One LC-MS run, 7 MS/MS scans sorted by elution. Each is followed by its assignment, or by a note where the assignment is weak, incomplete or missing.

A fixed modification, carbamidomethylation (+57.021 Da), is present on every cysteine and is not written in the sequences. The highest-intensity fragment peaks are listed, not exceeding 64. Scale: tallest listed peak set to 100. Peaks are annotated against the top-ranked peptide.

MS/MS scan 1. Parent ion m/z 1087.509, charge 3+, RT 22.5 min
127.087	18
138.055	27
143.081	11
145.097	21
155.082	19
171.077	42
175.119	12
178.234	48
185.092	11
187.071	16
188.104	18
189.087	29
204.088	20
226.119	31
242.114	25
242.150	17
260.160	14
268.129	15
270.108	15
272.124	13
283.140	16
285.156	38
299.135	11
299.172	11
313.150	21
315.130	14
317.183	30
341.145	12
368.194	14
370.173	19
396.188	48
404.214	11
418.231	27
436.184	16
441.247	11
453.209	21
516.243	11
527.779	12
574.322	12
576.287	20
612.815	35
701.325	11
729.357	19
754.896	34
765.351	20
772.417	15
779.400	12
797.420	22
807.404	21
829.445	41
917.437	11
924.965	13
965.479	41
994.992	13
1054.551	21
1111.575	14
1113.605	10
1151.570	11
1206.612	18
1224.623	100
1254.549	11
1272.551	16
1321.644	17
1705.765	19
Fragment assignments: no ion series assigned
Interpretation: no confident match

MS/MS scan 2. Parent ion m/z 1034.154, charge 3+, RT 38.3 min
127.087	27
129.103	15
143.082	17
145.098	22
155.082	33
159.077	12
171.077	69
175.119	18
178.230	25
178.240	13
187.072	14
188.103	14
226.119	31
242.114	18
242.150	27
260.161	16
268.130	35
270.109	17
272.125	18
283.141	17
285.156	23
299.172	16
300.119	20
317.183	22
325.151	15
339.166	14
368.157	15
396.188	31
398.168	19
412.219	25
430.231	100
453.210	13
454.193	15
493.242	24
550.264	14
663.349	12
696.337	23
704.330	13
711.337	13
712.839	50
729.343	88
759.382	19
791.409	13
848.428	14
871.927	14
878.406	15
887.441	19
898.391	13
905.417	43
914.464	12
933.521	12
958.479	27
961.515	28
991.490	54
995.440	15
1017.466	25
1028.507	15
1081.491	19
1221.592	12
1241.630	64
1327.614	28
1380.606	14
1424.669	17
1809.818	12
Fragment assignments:
* 260.16 = y2 +P[Oxidation]K
* 317.18 = y3 +G
* 430.23 = y4 +P[Oxidation]
* 729.34 = y7 +P[Oxidation]GE
* 914.46 = y9 +GK
* 1028.51 = y10 +N
* 1327.61 = y13 +P[Oxidation]GE
* 1424.67 = y14 +P
* 712.84 = y14++
* 1809.82 = y19
* 905.42 = y19++
* 129.10 = y1-H2O
* 242.15 = y2-H2O
* 299.17 = y3-H2O
* 412.22 = y4-H2O
* 711.34 = y7-H2O
* 704.33 = y14-NH3++
* 268.13 = internal GPP[Oxidation]
* 272.13 = internal P[Oxidation]GT
* 283.14 = internal GPQ
* 300.12 = internal P[Oxidation]GE
* 325.15 = internal GPP[Oxidation]G
* 396.19 = internal P[Oxidation]GPQ
* 453.21 = internal P[Oxidation]GPQG
* 493.24 = internal PP[Oxidation]GPQ
* 550.26 = internal PP[Oxidation]GPQG
Interpretation: GDTGPP[Oxidation]GPQGLQGLP[Oxidation]GTGGPP[Oxidation]GENGKP[Oxidation]GEP[Oxidation]GP[Oxidation]K (very low)

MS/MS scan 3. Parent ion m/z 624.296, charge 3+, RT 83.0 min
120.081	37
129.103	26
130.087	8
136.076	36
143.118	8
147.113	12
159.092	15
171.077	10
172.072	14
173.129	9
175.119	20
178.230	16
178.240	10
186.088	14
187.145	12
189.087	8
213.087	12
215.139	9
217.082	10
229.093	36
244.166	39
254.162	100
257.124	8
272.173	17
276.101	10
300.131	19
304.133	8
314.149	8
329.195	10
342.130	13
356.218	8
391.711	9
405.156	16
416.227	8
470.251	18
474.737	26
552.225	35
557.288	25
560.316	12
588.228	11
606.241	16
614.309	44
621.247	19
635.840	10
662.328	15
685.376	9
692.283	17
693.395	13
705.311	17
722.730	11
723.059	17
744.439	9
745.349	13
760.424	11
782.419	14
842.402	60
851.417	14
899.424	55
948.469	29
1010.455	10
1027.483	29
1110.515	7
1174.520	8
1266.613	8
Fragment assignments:
* 175.12 = y1 +R
* 272.17 = y2 +P
* 329.20 = y3 +G
* 557.29 = y5 +PM
* 614.31 = y6 +G
* 745.35 = y7 +M
* 842.40 = y8 +P
* 899.42 = y9 +G
* 1027.48 = y10 +Q
* 1174.52 = y11 +M[Oxidation]
* 172.07 = b2 +[Carbamyl]-AG
* 229.09 = b3 +G
* 300.13 = b4 +A
* 254.16 = y2-H2O
* 1010.46 = y10-NH3
* 1110.52 = y11-CH4SO
* 1266.61 = y13-CH4SO
* 186.09 = internal GGA
* 257.12 = internal GAQ
* 304.13 = internal GVM[Oxidation]
* 314.15 = internal GGAQ
Interpretation: [Carbamyl]-AGGAQLGVM[Oxidation]QGPMGPMGPR (high)
Share of listed intensity explained: 44%
Protein: Collagen alpha-1(II) chain (COL2A1, P02458)
Residues: 191-209
Organism: Homo sapiens

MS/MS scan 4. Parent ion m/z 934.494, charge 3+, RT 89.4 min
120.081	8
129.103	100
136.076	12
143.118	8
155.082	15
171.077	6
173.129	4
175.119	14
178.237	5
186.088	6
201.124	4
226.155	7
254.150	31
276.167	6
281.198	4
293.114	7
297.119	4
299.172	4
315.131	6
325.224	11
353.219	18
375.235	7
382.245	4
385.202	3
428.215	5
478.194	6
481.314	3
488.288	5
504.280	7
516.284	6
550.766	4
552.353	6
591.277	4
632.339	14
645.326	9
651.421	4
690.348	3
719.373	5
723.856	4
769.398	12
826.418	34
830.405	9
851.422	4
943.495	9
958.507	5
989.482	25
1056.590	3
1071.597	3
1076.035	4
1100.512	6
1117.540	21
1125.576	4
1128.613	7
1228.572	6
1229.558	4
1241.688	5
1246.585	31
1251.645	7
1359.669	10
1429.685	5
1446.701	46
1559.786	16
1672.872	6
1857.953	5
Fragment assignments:
* 175.12 = y1 +R
* 276.17 = y2 +T
* 375.24 = y3 +V
* 504.28 = y4 +E
* 632.34 = y5 +Q
* 769.40 = y6 +H
* 385.20 = y6++
* 826.42 = y7 +G
* 989.48 = y8 +Y
* 1117.54 = y9 +Q
* 1246.59 = y10 +Q[Deamidated]
* 1359.67 = y11 +I
* 1446.70 = y12 +S
* 723.86 = y12++
* 1559.79 = y13 +I
* 1672.87 = y14 +L
* 1857.95 = y16 +GQ
* 1251.65 = y22++
* 552.35 = b6
* 651.42 = b7 +V
* 1128.61 = b11
* 1241.69 = b12 +L
* 1100.51 = y9-NH3
* 550.77 = y9-NH3++
* 1228.57 = y10-H2O
* 1229.56 = y10-NH3
* 1429.69 = y12-NH3
* 281.20 = b3-H2O
* 143.12 = a2
* 155.08 = internal PG
* 173.13 = internal IS-CO
* 186.09 = internal GQ
* 201.12 = internal IS
* 226.16 = internal KP
* 254.15 = internal PGV
* 293.11 = internal YE
* 297.12 = internal EGQ-H2O
* 299.17 = internal GQL
* 315.13 = internal EGQ
* 353.22 = internal PGVV
* 382.25 = internal KPGV
* 428.22 = internal EGQL
* 478.19 = internal YEGQ
* 516.28 = internal PGVVY
* 645.33 = internal PGVVYE
* 136.08 = immonium Y
Interpretation: GLKPGVVYEGQLISIQ[Deamidated]QYGHQEVTR picked at isotope +1 (high)
Share of listed intensity explained: 71%
Protein: Fibronectin (FN1, P02751)
Residues: 670-694
Organism: Homo sapiens

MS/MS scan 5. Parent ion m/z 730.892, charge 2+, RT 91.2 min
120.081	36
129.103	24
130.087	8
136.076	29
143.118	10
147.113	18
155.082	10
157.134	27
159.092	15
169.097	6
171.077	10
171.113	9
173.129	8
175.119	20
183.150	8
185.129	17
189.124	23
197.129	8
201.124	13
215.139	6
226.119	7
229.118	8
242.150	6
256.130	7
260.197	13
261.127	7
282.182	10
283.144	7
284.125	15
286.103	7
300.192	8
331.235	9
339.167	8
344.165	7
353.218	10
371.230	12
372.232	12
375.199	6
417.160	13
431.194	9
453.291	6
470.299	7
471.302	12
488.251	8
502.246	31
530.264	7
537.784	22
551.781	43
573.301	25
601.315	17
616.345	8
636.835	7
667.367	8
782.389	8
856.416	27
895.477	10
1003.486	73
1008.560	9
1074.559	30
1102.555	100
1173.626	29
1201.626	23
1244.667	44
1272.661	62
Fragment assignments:
* 189.12 = y2 +IG
* 573.30 = b5
* 856.42 = b8 +PGE
* 1003.49 = b9 +F
* 502.25 = b9++
* 1102.56 = b10 +V
* 551.78 = b10++
* 1201.63 = b11 +V
* 601.32 = b11++
* 1272.66 = b12 +A
* 636.84 = b12++
* 171.11 = y2-H2O
* 242.15 = y3-H2O
* 286.10 = b3-H2O
* 1074.56 = a10
* 1173.63 = a11
* 1244.67 = a12
* 155.08 = internal PG
* 157.13 = internal AI-CO
* 185.13 = internal AI
* 284.13 = internal PGE
* 431.19 = internal PGEF
* 530.26 = internal PGEFV
* 120.08 = immonium F
Interpretation: SSELRPGEFVVAIG (high)
Share of listed intensity explained: 62%
Protein: Serine protease HTRA1 (HTRA1, Q92743)
Residues: 270-283
Organism: Homo sapiens

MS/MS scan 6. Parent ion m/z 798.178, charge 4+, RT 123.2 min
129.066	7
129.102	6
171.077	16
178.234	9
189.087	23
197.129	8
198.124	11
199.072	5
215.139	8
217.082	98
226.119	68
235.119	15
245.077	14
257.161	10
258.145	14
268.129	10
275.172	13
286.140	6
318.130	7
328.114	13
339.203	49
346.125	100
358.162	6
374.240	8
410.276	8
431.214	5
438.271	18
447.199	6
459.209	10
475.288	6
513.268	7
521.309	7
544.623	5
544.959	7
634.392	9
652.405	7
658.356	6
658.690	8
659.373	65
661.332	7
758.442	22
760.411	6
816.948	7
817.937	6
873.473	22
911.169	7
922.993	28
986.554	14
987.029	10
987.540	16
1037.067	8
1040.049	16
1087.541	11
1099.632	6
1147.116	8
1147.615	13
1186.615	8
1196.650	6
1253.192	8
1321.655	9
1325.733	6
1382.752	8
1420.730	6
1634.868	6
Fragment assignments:
* 275.17 = y2 +QK
* 374.24 = y3 +V
* 475.29 = y4 +T
* 659.37 = y6 +PS
* 758.44 = y7 +V
* 873.47 = y8 +D
* 986.55 = y9 +L
* 1099.63 = y10 +I
* 1325.73 = y12 +PE
* 1382.75 = y13 +G
* 760.41 = y14++ +H
* 816.95 = y15++ +L
* 922.99 = y17++ +PN[Deamidated]
* 1040.05 = y19++ +PH
* 1147.12 = y21++ +TL
* 1196.65 = y22++ +V
* 1253.19 = y23++ +L
* 217.08 = b2 +TD
* 346.13 = b3 +E
* 459.21 = b4 +L
* 129.10 = y1-H2O
* 257.16 = y2-H2O
* 258.15 = y2-NH3
* 199.07 = b2-H2O
* 328.11 = b3-H2O
* 189.09 = a2
* 318.13 = a3
* 431.21 = a4
* 197.13 = internal VP
* 198.12 = internal PQ-CO
* 215.14 = internal TL
* 226.12 = internal PQ
* 235.12 = internal PH
* 245.08 = internal DE
* 268.13 = internal PST-H2O
* 286.14 = internal PST
* 339.20 = internal LPQ
* 358.16 = internal DEL
* 438.27 = internal PQLV
* 447.20 = internal PHPN[Deamidated]
* 513.27 = internal PSTVQ
* 652.41 = internal PQLVTL
* 1147.62 = y21++ isotope
Interpretation: TDELPQLVTLPHPN[Deamidated]LHGPEILDVPSTVQK picked at isotope +1 (high)
Share of listed intensity explained: 82%
Protein: Fibronectin (FN1, P02751)
Residues: 2082-2110
Organism: Homo sapiens

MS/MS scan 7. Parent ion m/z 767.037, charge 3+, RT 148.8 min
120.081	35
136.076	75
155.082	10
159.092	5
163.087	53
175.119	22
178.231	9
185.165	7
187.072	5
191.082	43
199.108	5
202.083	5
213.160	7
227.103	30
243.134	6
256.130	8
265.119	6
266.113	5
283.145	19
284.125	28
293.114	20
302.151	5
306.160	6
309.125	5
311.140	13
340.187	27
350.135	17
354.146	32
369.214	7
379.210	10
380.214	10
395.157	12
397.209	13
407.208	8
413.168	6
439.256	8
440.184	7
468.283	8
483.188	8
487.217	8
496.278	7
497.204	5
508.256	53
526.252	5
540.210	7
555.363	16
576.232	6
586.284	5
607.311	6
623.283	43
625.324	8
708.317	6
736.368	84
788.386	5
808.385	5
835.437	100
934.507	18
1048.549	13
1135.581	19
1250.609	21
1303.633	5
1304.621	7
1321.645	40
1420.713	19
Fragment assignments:
* 175.12 = y1 +R
* 306.16 = y2 +M
* 407.21 = y3 +T
* 508.26 = y4 +T
* 623.28 = y5 +D
* 736.37 = y6 +L
* 835.44 = y7 +V
* 934.51 = y8 +V
* 1048.55 = y9 +N
* 1135.58 = y10 +S
* 1250.61 = y11 +D
* 1321.65 = y12 +A
* 1420.71 = y13 +V
* 191.08 = b1 +[Carbamyl]-F
* 354.15 = b2 +Y
* 483.19 = b3 +E
* 540.21 = b4 +G
* 1303.63 = y12-H2O
* 1304.62 = y12-NH3
* 163.09 = a1
* 155.08 = internal GP
* 185.17 = internal LV-CO
* 187.07 = internal EG
* 199.11 = internal PE-CO
* 202.08 = internal SN
* 213.16 = internal LV
* 227.10 = internal PE
* 243.13 = internal EL
* 265.12 = internal YE-CO
* 266.11 = internal EGP-H2O
* 284.13 = internal EGP
* 293.11 = internal YE
* 340.19 = internal PEL
* 350.14 = internal YEG
* 397.21 = internal GPEL
* 413.17 = internal EGPE
* 439.26 = internal PELV
* 625.32 = internal PELVAD
* 120.08 = immonium F
* 136.08 = immonium Y
Interpretation: [Carbamyl]-FYEGPELVADSNVVLDTTMR (high)
Share of listed intensity explained: 83%
Protein: Cartilage oligomeric matrix protein (COMP, P49747)
Residues: 699-718
Organism: Homo sapiens

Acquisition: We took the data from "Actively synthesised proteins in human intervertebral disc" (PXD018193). The biological source of the sample is Homo sapiens. Recorded for this sample: material: nucleus pulposus; treatment: ex vivo explant culture with heavy arginine and lysine in hypoxia (1% oxygen); time: 7 days; medium: arginine- and lysine-free alpha-MEM with 10% dialysed FBS, Arg6 and Lys4. Enzyme used for proteolysis: trypsin. Fragmentation by HCD; spectra measured on Orbitrap Fusion Lumos.